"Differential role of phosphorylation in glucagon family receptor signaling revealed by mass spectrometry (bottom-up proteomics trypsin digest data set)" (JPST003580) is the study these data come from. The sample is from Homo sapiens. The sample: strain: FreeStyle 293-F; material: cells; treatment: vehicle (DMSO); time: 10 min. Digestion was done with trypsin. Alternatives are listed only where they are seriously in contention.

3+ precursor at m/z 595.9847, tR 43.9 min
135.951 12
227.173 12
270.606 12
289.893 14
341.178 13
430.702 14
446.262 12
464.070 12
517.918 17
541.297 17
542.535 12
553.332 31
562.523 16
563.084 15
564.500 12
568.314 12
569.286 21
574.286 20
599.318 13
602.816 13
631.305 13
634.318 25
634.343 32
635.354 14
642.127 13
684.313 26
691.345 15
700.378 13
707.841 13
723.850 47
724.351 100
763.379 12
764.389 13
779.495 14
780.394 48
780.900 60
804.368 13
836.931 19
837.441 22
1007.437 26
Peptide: ILLPKDVEDESTGLEK
Est. probability: 0.90
Runners-up: n/a
Mods: none
Formula: C78H132N18O29
Calculated monoisotopic mass: 1784.9408 Da
Mass error: -4.7 ppm
Matched intensity: 42%
From protein: Serpin B5 (SERPINB5, P36952)
Protein positions: 230-245
Species: Homo sapiens
Peptide ends: one end was not made by the enzyme
Ions assigned: y14++ M+1 at 780.900, y14++ at 780.394, y13++ at 723.850, y6 at 634.343, internal-PKDVED at 684.313, y9 at 1007.437, internal-PKDVE at 569.286, y15++ at 836.931, b7 at 779.495, y8-H2O++ at 430.702, internal-PKD at 341.178, y4 at 446.262, b2 at 227.173, y7 at 763.379